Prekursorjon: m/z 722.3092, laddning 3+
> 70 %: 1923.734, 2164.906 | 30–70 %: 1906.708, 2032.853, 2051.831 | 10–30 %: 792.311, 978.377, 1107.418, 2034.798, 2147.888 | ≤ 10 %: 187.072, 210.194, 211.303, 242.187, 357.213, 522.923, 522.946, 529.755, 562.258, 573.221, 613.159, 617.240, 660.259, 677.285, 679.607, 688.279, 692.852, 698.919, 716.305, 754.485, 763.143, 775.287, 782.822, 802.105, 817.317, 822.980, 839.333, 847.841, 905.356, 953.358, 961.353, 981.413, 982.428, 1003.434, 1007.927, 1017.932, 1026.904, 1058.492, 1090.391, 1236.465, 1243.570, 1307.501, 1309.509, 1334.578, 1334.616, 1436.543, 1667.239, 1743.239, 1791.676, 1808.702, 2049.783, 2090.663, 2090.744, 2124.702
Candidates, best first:
#1 IKDDEKEAEEGEDDRDSAN (prob. 0.99)
Modified residues: none
Formula: C84H133N25O42
Calculated mass: 2163.9040 Da
Precursor error: +0.8 ppm
Intensity explained: 81%
Cleavages seen: 14 of 18
Taxon: Homo sapiens
Residues whose order the peaks leave open: D4-E5, G11-E12, R15-S17
Marked peaks:
y(17) 1923.734
precursor 2164.906
y(18) 2051.831
b(18) 2032.853
y(17)-17 1906.708
y(9) 978.377
y(18)-17 2034.798
y(10) 1107.418
y(7) 792.311
y(16) 1808.702
y(6) 677.285
b(2) 242.187
b(9) 1058.492
y(16)-17 1791.676
y(9)-17 961.353
y(13) 1436.543
b(18)-18(2+) 1007.927
y(17)-18(2+) 953.358
b(9)(2+) 529.755
y(5) 562.258
y(11) 1236.465
precursor-18(3+) 716.305
b(17)(2+) 981.413
y(10)-17 1090.391
y(12) 1307.501
b(3) 357.213
y(7)-17 775.287
y(6)-17 660.259
y(2)-17 187.072
y(14)(2+) 782.822

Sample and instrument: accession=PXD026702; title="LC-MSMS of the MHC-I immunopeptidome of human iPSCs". The sample was sourced from Homo sapiens. Experimental condition: strain: Fibro-iPSC; material: cells; treatment: untreated; extract: MHC class I immunoprecipitation (W6/32). Proteolytic digestion was not part of the sample preparation. Instrument | Q Exactive HF.